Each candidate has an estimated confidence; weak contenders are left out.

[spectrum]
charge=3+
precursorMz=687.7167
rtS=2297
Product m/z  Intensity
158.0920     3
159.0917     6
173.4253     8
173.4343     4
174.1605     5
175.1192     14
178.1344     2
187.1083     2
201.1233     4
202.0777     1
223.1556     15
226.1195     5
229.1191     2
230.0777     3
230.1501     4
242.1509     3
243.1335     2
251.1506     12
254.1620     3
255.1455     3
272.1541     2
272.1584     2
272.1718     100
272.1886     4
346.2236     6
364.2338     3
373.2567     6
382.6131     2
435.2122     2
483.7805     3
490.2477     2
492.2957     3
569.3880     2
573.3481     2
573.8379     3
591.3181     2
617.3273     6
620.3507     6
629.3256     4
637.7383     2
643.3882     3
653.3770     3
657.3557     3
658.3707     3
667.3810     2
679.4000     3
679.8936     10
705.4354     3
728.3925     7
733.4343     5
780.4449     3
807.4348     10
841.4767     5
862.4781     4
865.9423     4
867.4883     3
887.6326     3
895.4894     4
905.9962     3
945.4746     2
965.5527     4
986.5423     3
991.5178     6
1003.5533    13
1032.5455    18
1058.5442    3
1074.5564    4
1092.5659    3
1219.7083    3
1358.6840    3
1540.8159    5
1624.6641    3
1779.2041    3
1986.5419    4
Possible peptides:
- HILQQLEETKIVEIDPR (prob. 0.99)
Theoretical neutral mass: 2060.1266 Da
Matched intensity: 56%
Protein match: 40S ribosomal protein S19 (BVRB_2g046380, A0A0J8BD51)
Position in protein: 105-121
Observed mass: 2060.128 Da
Residues whose order the peaks leave open: H1-I2, E13-D15
Labelled peaks: y(1)-NH3+ = 158.0920, y(1)+ = 175.1192, int(VE-CO) = 201.1233, a(2)+ = 223.1556, int(VE) = 229.1191, int(TK) = 230.1501, int(LQ) = 242.1509, int(LE) = 243.1335, b(2)+ = 251.1506, y(2)-H2O+ = 254.1620, y(2)-NH3+ = 255.1455, y(2)+ = 272.1718, b(3)-H2O+ = 346.2236, b(3)+ = 364.2338, b(4)+ = 492.2957, b(5)+ = 620.3507, y(5)+ = 629.3256, b(11)-H2O++ = 658.3707, b(11)++ = 667.3810, a(6)+ = 705.4354, y(6)+ = 728.3925, b(6)+ = 733.4343, y(7)+ = 841.4767, b(7)+ = 862.4781, b(15)++ = 895.4894, y(15)++ = 905.9962, b(8)+ = 991.5178, b(9)-H2O+ = 1074.5564, b(9)+ = 1092.5659

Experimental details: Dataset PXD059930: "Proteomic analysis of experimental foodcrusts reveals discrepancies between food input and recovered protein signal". Salmon, beef fat and beetroot were mixed in 20% steps (21 mixtures), cooked repeatedly in ceramic vessels and the charred foodcrust was sampled after the 1st, 5th and 9th cooking and after 52 days of burial. Proteomics tested how well the recovered proteins reflect the food input. This deposit holds a few food reference runs and a foodcrust run. Digestion of the proteins employed trypsin. The instrument was Orbitrap Fusion, and the fragmentation method was HCD.